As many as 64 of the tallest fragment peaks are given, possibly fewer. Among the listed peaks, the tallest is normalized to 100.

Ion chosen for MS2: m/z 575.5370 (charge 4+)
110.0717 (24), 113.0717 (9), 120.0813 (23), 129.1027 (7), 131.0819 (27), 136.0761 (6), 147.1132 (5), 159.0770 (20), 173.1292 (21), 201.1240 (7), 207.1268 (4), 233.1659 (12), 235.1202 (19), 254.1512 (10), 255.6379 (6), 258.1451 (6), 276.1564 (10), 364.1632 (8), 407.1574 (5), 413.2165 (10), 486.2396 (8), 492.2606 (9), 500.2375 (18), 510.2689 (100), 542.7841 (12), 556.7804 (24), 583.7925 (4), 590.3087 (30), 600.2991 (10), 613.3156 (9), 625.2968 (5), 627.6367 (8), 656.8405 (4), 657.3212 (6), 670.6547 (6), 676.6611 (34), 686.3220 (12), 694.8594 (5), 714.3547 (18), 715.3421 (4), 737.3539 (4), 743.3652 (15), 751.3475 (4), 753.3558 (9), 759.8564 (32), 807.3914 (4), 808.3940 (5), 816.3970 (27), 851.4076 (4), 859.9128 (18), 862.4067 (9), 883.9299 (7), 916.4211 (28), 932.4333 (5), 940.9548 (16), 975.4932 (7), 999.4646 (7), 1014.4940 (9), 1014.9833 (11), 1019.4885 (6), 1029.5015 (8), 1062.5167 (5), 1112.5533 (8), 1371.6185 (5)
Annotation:
147.11	y1
276.16	y2
413.22	y3
510.27	y4
255.64	y4++
625.30	y5
753.36	y6
916.42	y7
1029.50	y8
883.93	y14++
940.95	y15++
627.64	y15+++
1014.49	y16++
676.66	y16+++
714.35	y17+++
743.37	y18+++
159.08	b2
129.10	y1-H2O
258.15	y2-H2O
492.26	y4-H2O
932.43	y15-NH3++
1062.52	y17-NH3++
254.15	b3-H2O
131.08	a2
173.13	SL-CO internal
201.12	SL internal
207.13	PH-CO internal
235.12	PH internal
364.16	PHE internal
407.16	YQD internal
110.07	H immonium
120.08	F immonium
136.08	Y immonium
Peptide call: ASLFNTDRIDHLYQDPHEK [99%]
Modified residues: none | Molecular formula: C101H151N29O33 | Error: +6.9 ppm | Intensity explained: 61% | Cleavages seen: 13 of 18 | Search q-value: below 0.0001 | Organism: Nitratidesulfovibrio vulgaris | Order not shown by the fragments: T6-H11

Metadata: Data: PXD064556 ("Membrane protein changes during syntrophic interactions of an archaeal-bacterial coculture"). Organisms in this study: Nitratidesulfovibrio vulgaris str. Hildenborough and Methanococcus maripaludis S2. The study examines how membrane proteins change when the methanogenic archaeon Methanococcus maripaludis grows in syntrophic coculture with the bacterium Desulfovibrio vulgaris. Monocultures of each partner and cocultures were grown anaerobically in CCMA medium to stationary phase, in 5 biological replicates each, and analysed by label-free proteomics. The digestion used trypsin. Fragment spectra were generated by HCD and measured on Orbitrap Exploris 480.